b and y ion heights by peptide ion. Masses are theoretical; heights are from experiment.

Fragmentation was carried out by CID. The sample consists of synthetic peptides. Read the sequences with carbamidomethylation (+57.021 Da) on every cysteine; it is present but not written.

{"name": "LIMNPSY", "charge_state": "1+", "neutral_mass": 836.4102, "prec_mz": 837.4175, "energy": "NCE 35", "mz": [269.113, 358.216, 366.166, 472.259, 480.209, 569.312, 611.249, 656.344, 724.333], "intensity": [80, 60, 999, 839, 470, 320, 669, 959, 50], "annotation": ["y2", "b3", "y3", "b4", "y4", "b5", "y5", "b6", "y6"]}

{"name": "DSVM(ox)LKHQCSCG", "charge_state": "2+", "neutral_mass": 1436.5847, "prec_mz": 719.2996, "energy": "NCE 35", "mz": [236.070, 302.135, 323.102, 374.629, 449.170, 478.237, 483.133, 495.218, 558.252, 562.254, 568.736, 601.768, 611.191, 618.270, 661.786, 681.784, 690.349, 748.250, 827.408, 876.345, 955.467, 989.429, 1115.497, 1136.465, 1202.529], "intensity": [120, 60, 110, 20, 180, 30, 210, 30, 150, 170, 410, 50, 210, 290, 999, 370, 50, 529, 20, 500, 340, 320, 150, 130, 80], "annotation": ["y2", "b3", "y3", "y6^2", "b4", "b8^2", "y4", "y8^2", "b9^2", "b5", "y9^2", "b10^2", "y5", "y10^2", "y11^2", "b11^2", "b6", "y6", "b7", "y7", "b8", "y8", "b9", "y9", "b10"]}

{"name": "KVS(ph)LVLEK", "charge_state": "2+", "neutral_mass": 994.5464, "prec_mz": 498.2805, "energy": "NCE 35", "mz": [147.113, 228.171, 244.658, 276.155, 360.706, 384.699, 389.239, 395.169, 425.228, 434.233, 488.308, 508.253, 601.392, 607.321, 720.406, 768.390, 849.448, 867.459], "intensity": [240, 500, 420, 420, 40, 50, 999, 280, 70, 200, 959, 20, 819, 330, 390, 809, 649, 529], "annotation": ["y1", "b2", "y4^2", "y2", "b6^2", "y6^2", "y3", "b3", "b7^2", "y7^2", "y4", "b4", "y5", "b5", "b6", "y6", "b7", "y7"]}

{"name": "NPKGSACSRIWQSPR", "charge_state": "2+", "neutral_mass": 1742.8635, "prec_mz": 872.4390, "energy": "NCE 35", "mz": [272.172, 359.204, 487.262, 555.289, 629.311, 673.342, 674.333, 702.844, 715.319, 736.857, 766.891, 785.383, 786.426, 802.351, 815.418, 958.452, 1029.559, 1071.536, 1189.589, 1257.616, 1385.674, 1404.680, 1472.706, 1569.759], "intensity": [250, 250, 375, 250, 250, 874, 250, 749, 125, 624, 999, 999, 749, 125, 999, 500, 250, 375, 125, 250, 375, 250, 250, 375], "annotation": ["y2", "y3", "y4", "b6", "b11^2", "y5", "y11^2", "y12^2", "b7", "b13^2", "y13^2", "b14^2", "y6", "b8", "y14^2", "b9", "y8", "b10", "y9", "b11", "b12", "y12", "b13", "b14"]}